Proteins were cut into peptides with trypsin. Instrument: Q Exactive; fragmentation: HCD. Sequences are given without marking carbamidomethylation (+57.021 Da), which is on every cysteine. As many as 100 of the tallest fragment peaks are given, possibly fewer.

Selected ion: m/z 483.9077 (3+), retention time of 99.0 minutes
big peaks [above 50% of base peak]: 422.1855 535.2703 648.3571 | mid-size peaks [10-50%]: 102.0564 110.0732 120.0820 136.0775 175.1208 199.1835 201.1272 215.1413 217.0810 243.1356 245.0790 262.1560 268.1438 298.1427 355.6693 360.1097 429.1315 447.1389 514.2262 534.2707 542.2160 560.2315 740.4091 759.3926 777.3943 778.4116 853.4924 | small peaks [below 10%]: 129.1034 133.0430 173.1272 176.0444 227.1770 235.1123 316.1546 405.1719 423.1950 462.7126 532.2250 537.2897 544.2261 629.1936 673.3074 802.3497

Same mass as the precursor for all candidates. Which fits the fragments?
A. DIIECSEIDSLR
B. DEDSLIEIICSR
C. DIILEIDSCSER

B: DEDSLIEIICSR. Compare the matched b and y ions: 1 for A, 11 for B and 1 for C.

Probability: 0.99
Marked peaks: y1+ = 175.1208 | y2+ = 262.1560 | y3+ = 422.1855 | y4+ = 535.2703 | y4++ = 268.1438 | y5+ = 648.3571 | y6+ = 777.3943 | b2+ = 245.0790 | b3+ = 360.1097 | b4+ = 447.1389 | b5+ = 560.2315 | b6+ = 673.3074 | b7+ = 802.3497 | y6-H2O+ = 759.3926 | y9-NH3++ = 537.2897 | b4-H2O+ = 429.1315 | b5-H2O+ = 542.2160 | a2+ = 217.0810 | int(LI-CO) = 199.1835 | int(SL) = 201.1272 | int(IE-CO) = 215.1413 | int(LI) = 227.1770 | int(IE) = 243.1356 | int(DSL-H2O) = 298.1427 | int(DSL) = 316.1546 | Imm-E = 102.0564 | Imm-C(cam) = 133.0430